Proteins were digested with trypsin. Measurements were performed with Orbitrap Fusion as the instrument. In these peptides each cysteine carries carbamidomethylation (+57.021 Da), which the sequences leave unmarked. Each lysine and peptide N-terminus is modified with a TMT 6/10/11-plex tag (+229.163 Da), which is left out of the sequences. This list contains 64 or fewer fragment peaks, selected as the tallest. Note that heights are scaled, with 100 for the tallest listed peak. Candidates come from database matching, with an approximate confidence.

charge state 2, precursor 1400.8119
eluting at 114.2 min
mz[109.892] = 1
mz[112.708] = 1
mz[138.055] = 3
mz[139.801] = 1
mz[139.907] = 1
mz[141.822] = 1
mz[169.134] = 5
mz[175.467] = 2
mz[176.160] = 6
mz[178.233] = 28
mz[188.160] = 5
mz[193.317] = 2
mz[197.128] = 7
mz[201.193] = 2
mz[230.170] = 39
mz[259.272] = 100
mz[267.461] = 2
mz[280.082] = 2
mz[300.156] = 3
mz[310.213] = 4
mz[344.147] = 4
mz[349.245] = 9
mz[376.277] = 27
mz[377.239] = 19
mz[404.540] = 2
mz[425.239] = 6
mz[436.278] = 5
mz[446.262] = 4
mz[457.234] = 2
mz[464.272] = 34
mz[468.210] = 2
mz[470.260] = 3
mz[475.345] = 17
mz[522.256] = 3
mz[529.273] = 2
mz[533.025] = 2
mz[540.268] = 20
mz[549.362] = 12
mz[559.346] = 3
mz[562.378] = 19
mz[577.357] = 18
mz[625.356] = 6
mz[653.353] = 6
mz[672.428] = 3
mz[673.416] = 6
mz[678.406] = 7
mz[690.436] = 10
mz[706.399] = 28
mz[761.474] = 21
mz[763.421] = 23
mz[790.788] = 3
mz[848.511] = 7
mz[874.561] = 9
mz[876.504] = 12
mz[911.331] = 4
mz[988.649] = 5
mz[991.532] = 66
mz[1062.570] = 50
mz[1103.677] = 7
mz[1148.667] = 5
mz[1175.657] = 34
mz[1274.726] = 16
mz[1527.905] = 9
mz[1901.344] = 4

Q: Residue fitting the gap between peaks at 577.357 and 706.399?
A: The distance between the peaks is 129.042, which fits the residue mass of glutamate (E), 129.043.

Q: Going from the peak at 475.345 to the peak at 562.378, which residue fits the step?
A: It works out to 87.033, which fits serine (S) (residue mass 87.032).

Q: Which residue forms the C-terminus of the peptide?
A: Lysine [K].

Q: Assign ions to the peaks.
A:
376.277 y1
475.345 y2
562.378 y3
690.436 y4
761.474 y5
874.561 y6
377.239 b1
464.272 b2
577.357 b3
706.399 b4
763.421 b5
876.504 b6
991.532 b7
1062.570 b8
1175.657 b9
1274.726 b10
672.428 y4-H2O
673.416 y4-NH3
446.262 b2-H2O
559.346 b3-H2O
349.245 a1
436.278 a2
549.362 a3
678.406 a4
848.511 a6
169.134 int VP-CO
197.128 int VP
300.156 int IEG
310.213 int LVP
344.147 int LDD
425.239 int PVLD
457.234 int LDDI
540.268 int PVLDD
653.353 int PVLDDI
230.170 whole tag

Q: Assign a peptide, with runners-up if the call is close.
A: FSIEGLDALVPVLDDIIAQSVK
Match probability: 99%

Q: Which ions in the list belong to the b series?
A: b1, b2, b3, b4, b5, b6, b7, b8, b9 and b10.

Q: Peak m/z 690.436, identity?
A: The peak at m/z 690.436 is y4: the last 4 residues (QSVK), charge 1+.